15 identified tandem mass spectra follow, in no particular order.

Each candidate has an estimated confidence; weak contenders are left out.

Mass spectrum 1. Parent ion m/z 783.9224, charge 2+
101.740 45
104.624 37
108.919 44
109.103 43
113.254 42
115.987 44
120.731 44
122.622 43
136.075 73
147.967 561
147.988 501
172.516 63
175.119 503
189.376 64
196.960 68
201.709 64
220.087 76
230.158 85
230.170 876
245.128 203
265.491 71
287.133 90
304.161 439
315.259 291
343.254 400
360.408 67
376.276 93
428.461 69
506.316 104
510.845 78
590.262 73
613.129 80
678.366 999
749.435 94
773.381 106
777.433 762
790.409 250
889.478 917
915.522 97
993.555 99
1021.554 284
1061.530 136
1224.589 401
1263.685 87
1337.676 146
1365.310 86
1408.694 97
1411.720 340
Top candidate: [TMT6plex]-LYGDVPFIEER - firm, 99%
PTMs: a TMT 6/10/11-plex tag on the N-terminus | Theoretical neutral mass: 1565.8292 Da | Residues the ladder does not order: G3-D4, P6-F7, I8-E9
Marked peaks:
| m/z | ion |
|---|---|
| 678.366 | b4 |
| 889.478 | y7 |
| 230.170 | whole tag |
| 777.433 | b5 |
| 175.119 | y1 |
| 304.161 | y2 |
| 1224.589 | y10 |
| 343.254 | b1 |
| 315.259 | a1 |
| 1021.554 | b7 |
| 790.409 | y6 |
| 245.128 | internal PF |
| 1061.530 | y9 |
| 773.381 | y6-NH3 |
| 506.316 | b2 |
| 993.555 | a7 |
| 749.435 | a5 |
| 287.133 | y2-NH3 |
| 1263.685 | b9 |
| 136.075 | immonium Y |

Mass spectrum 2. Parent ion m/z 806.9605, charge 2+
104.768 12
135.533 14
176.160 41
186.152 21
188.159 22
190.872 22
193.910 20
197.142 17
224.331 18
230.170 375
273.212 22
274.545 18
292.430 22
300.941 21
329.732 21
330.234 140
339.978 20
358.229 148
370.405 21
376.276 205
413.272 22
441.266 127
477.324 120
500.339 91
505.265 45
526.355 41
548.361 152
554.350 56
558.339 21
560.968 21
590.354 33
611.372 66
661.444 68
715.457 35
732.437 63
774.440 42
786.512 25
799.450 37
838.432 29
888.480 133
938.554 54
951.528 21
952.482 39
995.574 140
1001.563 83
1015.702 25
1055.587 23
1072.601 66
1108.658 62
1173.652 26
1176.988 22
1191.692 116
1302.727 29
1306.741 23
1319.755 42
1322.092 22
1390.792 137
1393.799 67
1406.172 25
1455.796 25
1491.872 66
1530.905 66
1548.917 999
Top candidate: [TMT6plex]-QM[Oxidation]IGYNLATK[TMT6plex] - firm, 99%
PTMs: a TMT 6/10/11-plex tag on the N-terminus, oxidation on M2 and a TMT 6/10/11-plex tag on K10 | Theoretical neutral mass: 1611.9060 Da | Residues the ladder does not order: none
Marked peaks:
| m/z | ion |
|---|---|
| 230.170 | whole tag |
| 376.276 | y1 |
| 548.361 | y3 |
| 358.229 | b1 |
| 995.574 | y7 |
| 330.234 | a1 |
| 888.480 | b6-CH4SO |
| 441.266 | b2-CH4SO |
| 477.324 | y2 |
| 1191.692 | y9-CH4SO |
| 1001.563 | b7-CH4SO |
| 661.444 | y4 |
| 1072.601 | b8-CH4SO |
| 611.372 | b4-CH4SO |
| 1108.658 | y8 |
| 554.350 | b3-CH4SO |
| 938.554 | y6 |
| 505.265 | b2 |
| 774.440 | b5-CH4SO |
| 952.482 | b6 |
| 590.354 | a3 |
| 838.432 | b5 |
| 1173.652 | b9-CH4SO |

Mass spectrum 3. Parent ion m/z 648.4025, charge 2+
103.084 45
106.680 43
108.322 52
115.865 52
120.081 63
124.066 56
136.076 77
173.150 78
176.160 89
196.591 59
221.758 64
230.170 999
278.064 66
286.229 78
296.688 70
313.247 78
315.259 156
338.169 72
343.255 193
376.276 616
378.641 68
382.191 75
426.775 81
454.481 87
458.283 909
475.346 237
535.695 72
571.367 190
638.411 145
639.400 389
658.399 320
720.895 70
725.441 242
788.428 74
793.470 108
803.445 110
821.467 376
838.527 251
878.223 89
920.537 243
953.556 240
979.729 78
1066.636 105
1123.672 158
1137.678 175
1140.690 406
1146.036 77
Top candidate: [TMT6plex]-LDLSYVK[TMT6plex] - firm, 99%
PTMs: a TMT 6/10/11-plex tag on the N-terminus and a TMT 6/10/11-plex tag on K7 | Theoretical neutral mass: 1294.7902 Da | Residues the ladder does not order: none
Marked peaks:
| m/z | ion |
|---|---|
| 230.170 | whole tag |
| 458.283 | b2 |
| 376.276 | y1 |
| 639.400 | p-H2O^2+ |
| 821.467 | b5 |
| 658.399 | b4 |
| 838.527 | y5 |
| 920.537 | b6 |
| 725.441 | y4 |
| 953.556 | y6 |
| 475.346 | y2 |
| 343.255 | b1 |
| 571.367 | b3 |
| 315.259 | a1 |
| 638.411 | y3 |
| 803.445 | b5-H2O |
| 793.470 | a5 |
| 136.076 | immonium Y |

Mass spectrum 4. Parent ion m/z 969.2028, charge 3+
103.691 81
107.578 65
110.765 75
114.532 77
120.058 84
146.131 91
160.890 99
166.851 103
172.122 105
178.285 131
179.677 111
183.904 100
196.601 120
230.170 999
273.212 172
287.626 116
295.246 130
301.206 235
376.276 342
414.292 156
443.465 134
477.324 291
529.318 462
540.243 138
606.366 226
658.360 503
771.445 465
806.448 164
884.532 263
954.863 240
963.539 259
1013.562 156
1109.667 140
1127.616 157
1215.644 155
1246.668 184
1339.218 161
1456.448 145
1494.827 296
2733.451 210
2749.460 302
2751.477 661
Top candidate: [TMT6plex]-ALDEILENQRPTLYTLAEETK[TMT6plex] - firm, 99%
PTMs: a TMT 6/10/11-plex tag on the N-terminus and a TMT 6/10/11-plex tag on K21 | Theoretical neutral mass: 2904.5850 Da | Residues the ladder does not order: E7-N8, Q9-R10, P11-L16, A17-E18
Marked peaks:
| m/z | ion |
|---|---|
| 230.170 | whole tag |
| 658.360 | b4 |
| 771.445 | b5 |
| 529.318 | b3 |
| 376.276 | y1 |
| 1494.827 | y11 |
| 477.324 | y2 |
| 884.532 | b6 |
| 301.206 | b1 |
| 606.366 | y3 |
| 1246.668 | y19^2+ |
| 273.212 | a1 |
| 806.448 | y5 |
| 1127.616 | b8 |
| 414.292 | b2 |

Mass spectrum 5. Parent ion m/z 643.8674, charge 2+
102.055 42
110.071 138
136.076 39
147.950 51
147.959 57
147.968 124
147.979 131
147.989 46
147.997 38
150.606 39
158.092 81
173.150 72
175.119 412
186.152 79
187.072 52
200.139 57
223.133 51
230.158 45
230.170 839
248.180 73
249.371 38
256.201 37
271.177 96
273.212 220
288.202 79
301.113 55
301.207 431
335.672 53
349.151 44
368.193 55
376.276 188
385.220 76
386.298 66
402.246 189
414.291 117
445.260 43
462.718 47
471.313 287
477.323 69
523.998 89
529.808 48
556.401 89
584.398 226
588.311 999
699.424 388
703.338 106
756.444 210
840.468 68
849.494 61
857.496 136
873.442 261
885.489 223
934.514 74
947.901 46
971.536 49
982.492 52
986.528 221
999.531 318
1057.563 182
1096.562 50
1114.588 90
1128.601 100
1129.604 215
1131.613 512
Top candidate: [TMT6plex]-ALGLDGENIR - firm, 99%
PTMs: a TMT 6/10/11-plex tag on the N-terminus | Theoretical neutral mass: 1285.7193 Da | Residues the ladder does not order: none
Marked peaks:
| m/z | ion |
|---|---|
| 588.311 | y5 |
| 230.170 | whole tag |
| 301.207 | b1 |
| 175.119 | y1 |
| 699.424 | b5 |
| 999.531 | b8 |
| 471.313 | b3 |
| 873.442 | y8 |
| 584.398 | b4 |
| 885.489 | b7 |
| 986.528 | y9 |
| 273.212 | a1 |
| 756.444 | b6 |
| 402.246 | y3 |
| 857.496 | a7 |
| 414.291 | b2 |
| 703.338 | y6 |
| 271.177 | y2-NH3 |
| 556.401 | a4 |
| 158.092 | y1-NH3 |
| 288.202 | y2 |
| 385.220 | y3-NH3 |
| 386.298 | a2 |
| 301.113 | internal GEN |
| 187.072 | internal GE |
| 971.536 | a8 |
| 102.055 | immonium E |

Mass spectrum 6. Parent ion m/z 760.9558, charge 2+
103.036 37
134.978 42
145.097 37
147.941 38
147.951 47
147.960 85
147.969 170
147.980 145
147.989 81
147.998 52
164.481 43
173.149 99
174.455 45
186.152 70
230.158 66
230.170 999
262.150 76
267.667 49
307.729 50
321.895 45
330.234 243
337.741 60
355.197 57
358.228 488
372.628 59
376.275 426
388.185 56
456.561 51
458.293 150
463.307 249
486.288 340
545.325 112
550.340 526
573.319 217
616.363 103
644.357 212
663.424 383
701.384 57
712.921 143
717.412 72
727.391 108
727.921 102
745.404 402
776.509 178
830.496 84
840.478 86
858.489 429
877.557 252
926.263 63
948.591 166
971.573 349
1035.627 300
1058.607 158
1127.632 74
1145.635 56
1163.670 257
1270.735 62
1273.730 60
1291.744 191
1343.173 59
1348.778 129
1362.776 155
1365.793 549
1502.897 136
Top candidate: [TMT6plex]-QQSATLLSSK[TMT6plex] - firm, 99%
PTMs: a TMT 6/10/11-plex tag on the N-terminus and a TMT 6/10/11-plex tag on K10 | Theoretical neutral mass: 1519.8976 Da | Residues the ladder does not order: none
Marked peaks:
| m/z | ion |
|---|---|
| 230.170 | whole tag |
| 550.340 | y3 |
| 358.228 | b1 |
| 858.489 | b6 |
| 376.275 | y1 |
| 745.404 | b5 |
| 663.424 | y4 |
| 971.573 | b7 |
| 486.288 | b2 |
| 1035.627 | y8 |
| 877.557 | y6 |
| 463.307 | y2 |
| 330.234 | a1 |
| 573.319 | b3 |
| 644.357 | b4 |
| 776.509 | y5 |
| 948.591 | y7 |
| 1058.607 | b8 |
| 458.293 | a2 |
| 545.325 | a3 |
| 727.391 | b5-H2O |
| 616.363 | a4 |
| 840.478 | b6-H2O |
| 830.496 | a6 |
| 1127.632 | b9-H2O |
| 717.412 | a5 |
| 388.185 | internal QSAT |
| 1145.635 | b9 |

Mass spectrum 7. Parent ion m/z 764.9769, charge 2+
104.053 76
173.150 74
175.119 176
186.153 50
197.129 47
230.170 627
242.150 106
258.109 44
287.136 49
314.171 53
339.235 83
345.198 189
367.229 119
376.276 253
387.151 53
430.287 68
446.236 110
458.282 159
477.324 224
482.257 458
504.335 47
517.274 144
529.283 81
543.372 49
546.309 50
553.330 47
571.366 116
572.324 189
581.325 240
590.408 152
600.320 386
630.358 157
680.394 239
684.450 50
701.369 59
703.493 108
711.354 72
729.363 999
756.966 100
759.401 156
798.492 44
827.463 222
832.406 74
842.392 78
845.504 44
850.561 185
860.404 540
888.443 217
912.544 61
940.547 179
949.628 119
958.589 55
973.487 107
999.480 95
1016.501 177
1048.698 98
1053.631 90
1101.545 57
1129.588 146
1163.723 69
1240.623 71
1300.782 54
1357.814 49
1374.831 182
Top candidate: [TMT6plex]-DLILNNLQK[TMT6plex] - good, 90%
PTMs: a TMT 6/10/11-plex tag on the N-terminus and a TMT 6/10/11-plex tag on K9 | Theoretical neutral mass: 1527.9390 Da | Residues the ladder does not order: none
Marked peaks:
| m/z | ion |
|---|---|
| 230.170 | whole tag |
| 376.276 | y1 |
| 345.198 | b1 |
| 458.282 | b2 |
| 571.366 | b3 |
| 430.287 | a2 |
| 912.544 | b6 |
| 958.589 | y6 |
| 684.450 | b4 |
| 543.372 | a3 |
| 504.335 | y2 |
| 845.504 | y5 |
| 798.492 | b5 |

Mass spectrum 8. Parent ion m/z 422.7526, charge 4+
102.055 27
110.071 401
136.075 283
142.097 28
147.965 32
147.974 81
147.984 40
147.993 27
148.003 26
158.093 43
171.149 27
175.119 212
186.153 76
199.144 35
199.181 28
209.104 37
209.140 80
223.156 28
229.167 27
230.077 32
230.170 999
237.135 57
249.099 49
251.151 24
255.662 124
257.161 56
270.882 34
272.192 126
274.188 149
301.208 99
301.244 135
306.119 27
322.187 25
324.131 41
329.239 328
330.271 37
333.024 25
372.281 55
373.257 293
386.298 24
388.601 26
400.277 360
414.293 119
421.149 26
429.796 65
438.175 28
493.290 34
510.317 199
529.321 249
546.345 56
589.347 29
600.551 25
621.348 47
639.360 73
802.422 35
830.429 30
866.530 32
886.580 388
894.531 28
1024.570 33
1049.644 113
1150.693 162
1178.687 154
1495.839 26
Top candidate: [TMT6plex]-ALDK[TMT6plex]YEHVVR - firm, 99%
PTMs: a TMT 6/10/11-plex tag on the N-terminus and a TMT 6/10/11-plex tag on K4 | Theoretical neutral mass: 1686.9823 Da | Residues the ladder does not order: none
Marked peaks:
| m/z | ion |
|---|---|
| 230.170 | whole tag |
| 110.071 | immonium H |
| 886.580 | b4 |
| 373.257 | y3 |
| 136.075 | immonium Y |
| 529.321 | b3 |
| 175.119 | y1 |
| 510.317 | y4 |
| 1150.693 | a6 |
| 1178.687 | b6 |
| 274.188 | y2 |
| 255.662 | y4^2+ |
| 414.293 | b2 |
| 1049.644 | b5 |
| 301.208 | b1 |
| 209.140 | internal HV-CO |
| 639.360 | y5 |
| 237.135 | internal HV |
| 257.161 | y2-NH3 |
| 621.348 | y5-H2O |
| 158.093 | y1-NH3 |
| 802.422 | y6 |
| 199.144 | internal VV |
| 493.290 | y4-NH3 |
| 171.149 | internal VV-CO |
| 102.055 | immonium E |
| 386.298 | a2 |

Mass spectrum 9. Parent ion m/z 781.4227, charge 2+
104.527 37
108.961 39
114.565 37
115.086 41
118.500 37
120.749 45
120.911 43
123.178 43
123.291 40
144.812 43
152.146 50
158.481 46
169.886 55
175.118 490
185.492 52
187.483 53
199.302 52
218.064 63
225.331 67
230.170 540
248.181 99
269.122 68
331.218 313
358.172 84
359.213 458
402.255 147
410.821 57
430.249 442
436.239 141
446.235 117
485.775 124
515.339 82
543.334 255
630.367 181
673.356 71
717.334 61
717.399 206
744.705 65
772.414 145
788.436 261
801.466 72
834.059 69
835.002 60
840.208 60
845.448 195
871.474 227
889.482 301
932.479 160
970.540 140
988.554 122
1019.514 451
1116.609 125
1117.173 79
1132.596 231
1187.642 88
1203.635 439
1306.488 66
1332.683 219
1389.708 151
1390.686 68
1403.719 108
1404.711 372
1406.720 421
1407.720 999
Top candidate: [TMT6plex]-EALSSATVQAAER - firm, 99%
PTMs: a TMT 6/10/11-plex tag on the N-terminus | Theoretical neutral mass: 1560.8310 Da | Residues the ladder does not order: A11-E12
Marked peaks:
| m/z | ion |
|---|---|
| 230.170 | whole tag |
| 175.118 | y1 |
| 359.213 | b1 |
| 1019.514 | y10 |
| 430.249 | b2 |
| 1203.635 | y12 |
| 331.218 | a1 |
| 889.482 | b7 |
| 788.436 | b6 |
| 543.334 | b3 |
| 1132.596 | y11 |
| 871.474 | b7-H2O |
| 717.399 | b5 |
| 845.448 | y8 |
| 630.367 | b4 |
| 932.479 | y9 |
| 402.255 | a2 |
| 772.414 | p-H2O^2+ |
| 970.540 | b8-H2O |
| 1116.609 | b9 |
| 988.554 | b8 |
| 446.235 | y4 |
| 1187.642 | b10 |
| 358.172 | y3-NH3 |
| 515.339 | a3 |

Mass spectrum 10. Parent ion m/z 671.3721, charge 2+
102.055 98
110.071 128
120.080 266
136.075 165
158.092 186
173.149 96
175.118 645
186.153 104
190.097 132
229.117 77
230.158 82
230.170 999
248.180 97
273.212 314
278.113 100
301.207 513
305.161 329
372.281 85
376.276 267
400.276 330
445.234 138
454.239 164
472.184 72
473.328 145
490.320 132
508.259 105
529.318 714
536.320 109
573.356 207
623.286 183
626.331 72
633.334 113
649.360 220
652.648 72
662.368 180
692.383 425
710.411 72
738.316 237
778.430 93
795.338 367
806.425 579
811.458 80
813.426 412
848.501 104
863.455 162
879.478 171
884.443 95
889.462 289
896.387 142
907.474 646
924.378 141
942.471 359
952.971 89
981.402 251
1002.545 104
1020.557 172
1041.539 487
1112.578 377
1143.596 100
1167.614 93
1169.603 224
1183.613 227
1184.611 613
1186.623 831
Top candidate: [TMT6plex]-AVEYNTLFR - firm, 99%
PTMs: a TMT 6/10/11-plex tag on the N-terminus | Theoretical neutral mass: 1340.7291 Da | Residues the ladder does not order: none
Marked peaks:
| m/z | ion |
|---|---|
| 230.170 | whole tag |
| 529.318 | b3 |
| 907.474 | b6 |
| 175.118 | y1 |
| 806.425 | b5 |
| 301.207 | b1 |
| 1041.539 | y8 |
| 692.383 | b4 |
| 813.426 | y6 |
| 942.471 | y7 |
| 400.276 | b2 |
| 305.161 | y2-NH3 |
| 273.212 | a1 |
| 889.462 | b6-H2O |
| 120.080 | immonium F |
| 158.092 | y1-NH3 |
| 662.368 | p-H2O^2+ |
| 1020.557 | b7 |
| 879.478 | a6 |
| 136.075 | immonium Y |
| 633.334 | y5-NH3 |
| 536.320 | y4 |
| 1002.545 | b7-H2O |
| 278.113 | internal YN |
| 102.055 | immonium E |
| 778.430 | a5 |
| 372.281 | a2 |
| 229.117 | internal VE |

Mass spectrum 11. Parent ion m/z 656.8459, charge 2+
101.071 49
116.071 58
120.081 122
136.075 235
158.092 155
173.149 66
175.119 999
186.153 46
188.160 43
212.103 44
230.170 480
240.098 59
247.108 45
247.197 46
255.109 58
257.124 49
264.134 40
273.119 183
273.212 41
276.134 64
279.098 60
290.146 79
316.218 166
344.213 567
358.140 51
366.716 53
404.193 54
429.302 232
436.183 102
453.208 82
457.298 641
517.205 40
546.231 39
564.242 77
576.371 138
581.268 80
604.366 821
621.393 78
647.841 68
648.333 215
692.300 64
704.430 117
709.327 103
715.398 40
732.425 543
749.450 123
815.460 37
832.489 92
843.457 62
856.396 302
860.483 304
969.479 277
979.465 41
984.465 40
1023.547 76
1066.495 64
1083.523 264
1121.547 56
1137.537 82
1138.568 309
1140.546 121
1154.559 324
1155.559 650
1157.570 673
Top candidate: [TMT6plex]-NLFQQYDR - firm, 99%
PTMs: a TMT 6/10/11-plex tag on the N-terminus | Theoretical neutral mass: 1311.6774 Da | Residues the ladder does not order: none
Marked peaks:
| m/z | ion |
|---|---|
| 175.119 | y1 |
| 604.366 | b3 |
| 457.298 | b2 |
| 344.213 | b1 |
| 732.425 | b4 |
| 230.170 | whole tag |
| 1138.568 | b7 |
| 860.483 | b5 |
| 856.396 | y6 |
| 969.479 | y7 |
| 136.075 | immonium Y |
| 429.302 | a2 |
| 648.333 | p-NH3^2+ |
| 273.119 | y2-NH3 |
| 316.218 | a1 |
| 158.092 | y1-NH3 |
| 576.371 | a3 |
| 120.081 | immonium F |
| 704.430 | a4 |
| 709.327 | y5 |
| 436.183 | y3-NH3 |
| 832.489 | a5 |
| 453.208 | y3 |
| 581.268 | y4 |
| 290.146 | y2 |
| 564.242 | y4-NH3 |
| 1023.547 | b6 |
| 647.841 | p-H2O^2+ |
| 276.134 | internal FQ |
| 692.300 | y5-NH3 |
| 843.457 | b5-NH3 |
| 279.098 | internal YD |
| 1121.547 | b7-NH3 |
| 404.193 | internal FQQ |
| 257.124 | internal QQ |
| 101.071 | immonium Q |
| 715.398 | b4-NH3 |

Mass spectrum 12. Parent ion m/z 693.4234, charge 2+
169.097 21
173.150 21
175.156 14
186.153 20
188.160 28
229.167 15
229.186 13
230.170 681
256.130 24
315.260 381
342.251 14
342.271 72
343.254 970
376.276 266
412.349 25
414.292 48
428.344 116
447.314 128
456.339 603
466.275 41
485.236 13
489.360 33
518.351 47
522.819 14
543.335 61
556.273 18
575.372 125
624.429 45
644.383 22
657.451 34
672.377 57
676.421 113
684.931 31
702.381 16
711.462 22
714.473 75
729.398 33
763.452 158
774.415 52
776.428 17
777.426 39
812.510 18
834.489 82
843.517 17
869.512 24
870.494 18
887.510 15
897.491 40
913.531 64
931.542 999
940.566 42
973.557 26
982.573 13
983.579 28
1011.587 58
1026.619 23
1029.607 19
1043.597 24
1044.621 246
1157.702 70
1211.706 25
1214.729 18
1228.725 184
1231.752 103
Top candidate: [TMT6plex]-LAEEGPAIK[TMT6plex] - firm, 99%
PTMs: a TMT 6/10/11-plex tag on the N-terminus and a TMT 6/10/11-plex tag on K9 | Theoretical neutral mass: 1384.8332 Da | Residues the ladder does not order: P6-A7
Marked peaks:
| m/z | ion |
|---|---|
| 343.254 | b1 |
| 230.170 | whole tag |
| 315.260 | a1 |
| 376.276 | y1 |
| 714.473 | y5 |
| 543.335 | b3 |
| 672.377 | b4 |
| 414.292 | b2 |
| 897.491 | b7 |
| 657.451 | y4 |
| 729.398 | b5 |
| 489.360 | y2 |
| 1043.597 | y8 |
| 644.383 | a4 |
| 843.517 | y6 |

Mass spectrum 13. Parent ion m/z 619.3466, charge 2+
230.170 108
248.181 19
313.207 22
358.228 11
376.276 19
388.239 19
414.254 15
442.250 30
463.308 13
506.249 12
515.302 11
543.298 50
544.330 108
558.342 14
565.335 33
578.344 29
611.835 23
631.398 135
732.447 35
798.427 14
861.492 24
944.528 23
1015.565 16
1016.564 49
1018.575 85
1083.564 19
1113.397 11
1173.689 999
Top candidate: [TMT6plex]-M[Oxidation]ETPASK[TMT6plex] - good, 90%
PTMs: a TMT 6/10/11-plex tag on the N-terminus, oxidation on M1 and a TMT 6/10/11-plex tag on K7 | Theoretical neutral mass: 1236.6790 Da | Residues the ladder does not order: P4-A5
Marked peaks:
| m/z | ion |
|---|---|
| 631.398 | y4 |
| 230.170 | whole tag |
| 543.298 | b3-CH4SO |
| 732.447 | y5 |
| 442.250 | b2-CH4SO |
| 861.492 | y6 |
| 376.276 | y1 |
| 463.308 | y2 |
| 506.249 | b2 |

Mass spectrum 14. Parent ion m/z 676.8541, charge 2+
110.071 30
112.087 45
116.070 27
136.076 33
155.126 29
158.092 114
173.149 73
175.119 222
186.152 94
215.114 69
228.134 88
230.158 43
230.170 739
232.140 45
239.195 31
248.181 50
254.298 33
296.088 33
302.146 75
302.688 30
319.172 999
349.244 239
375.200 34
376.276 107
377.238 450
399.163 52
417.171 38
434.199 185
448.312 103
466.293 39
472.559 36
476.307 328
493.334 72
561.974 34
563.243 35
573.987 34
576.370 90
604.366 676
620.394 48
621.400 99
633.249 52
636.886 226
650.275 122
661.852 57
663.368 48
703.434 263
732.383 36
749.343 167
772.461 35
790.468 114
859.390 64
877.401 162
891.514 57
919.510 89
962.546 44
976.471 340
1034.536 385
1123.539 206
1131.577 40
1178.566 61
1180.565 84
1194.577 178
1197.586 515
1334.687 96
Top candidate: [TMT6plex]-FVQVSEDSGR - firm, 99%
PTMs: a TMT 6/10/11-plex tag on the N-terminus | Theoretical neutral mass: 1351.6935 Da | Residues the ladder does not order: none
Marked peaks:
| m/z | ion |
|---|---|
| 319.172 | y3 |
| 230.170 | whole tag |
| 604.366 | b3 |
| 377.238 | b1 |
| 1034.536 | b7 |
| 976.471 | y9 |
| 476.307 | b2 |
| 703.434 | b4 |
| 349.244 | a1 |
| 175.119 | y1 |
| 434.199 | y4 |
| 749.343 | y7 |
| 877.401 | y8 |
| 650.275 | y6 |
| 158.092 | y1-NH3 |
| 790.468 | b5 |
| 448.312 | a2 |
| 576.370 | a3 |
| 919.510 | b6 |
| 228.134 | internal VQ |
| 302.146 | y3-NH3 |
| 215.114 | y2-NH3 |
| 859.390 | y8-H2O |
| 891.514 | a6 |
| 633.249 | y6-NH3 |
| 232.140 | y2 |
| 112.087 | immonium R-NH3 |
| 417.171 | y4-NH3 |
| 772.461 | b5-H2O |
| 563.243 | y5 |

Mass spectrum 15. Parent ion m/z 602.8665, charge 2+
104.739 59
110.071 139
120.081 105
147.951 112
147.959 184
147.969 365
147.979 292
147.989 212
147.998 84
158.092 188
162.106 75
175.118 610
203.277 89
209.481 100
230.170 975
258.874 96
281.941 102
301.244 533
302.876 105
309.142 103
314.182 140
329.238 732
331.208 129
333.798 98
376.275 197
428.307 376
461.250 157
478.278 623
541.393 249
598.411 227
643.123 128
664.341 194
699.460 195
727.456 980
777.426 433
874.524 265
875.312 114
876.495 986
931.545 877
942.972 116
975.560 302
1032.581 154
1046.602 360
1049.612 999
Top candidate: [TMT6plex]-VVLGEFGVR - firm, 99%
PTMs: a TMT 6/10/11-plex tag on the N-terminus | Theoretical neutral mass: 1203.7178 Da | Residues the ladder does not order: none
Marked peaks:
| m/z | ion |
|---|---|
| 876.495 | y8 |
| 727.456 | b5 |
| 230.170 | whole tag |
| 931.545 | b7 |
| 329.238 | b1 |
| 478.278 | y4 |
| 175.118 | y1 |
| 301.244 | a1 |
| 777.426 | y7 |
| 428.307 | b2 |
| 874.524 | b6 |
| 541.393 | b3 |
| 598.411 | b4 |
| 699.460 | a5 |
| 664.341 | y6 |
| 158.092 | y1-NH3 |
| 461.250 | y4-NH3 |
| 314.182 | y3-NH3 |
| 331.208 | y3 |
| 120.081 | immonium F |

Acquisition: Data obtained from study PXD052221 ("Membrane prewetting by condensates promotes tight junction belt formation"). In terms of species, the sample is from Canis lupus familiaris. Digestion enzyme: trypsin. Measurements were performed with Orbitrap Fusion Lumos as the instrument.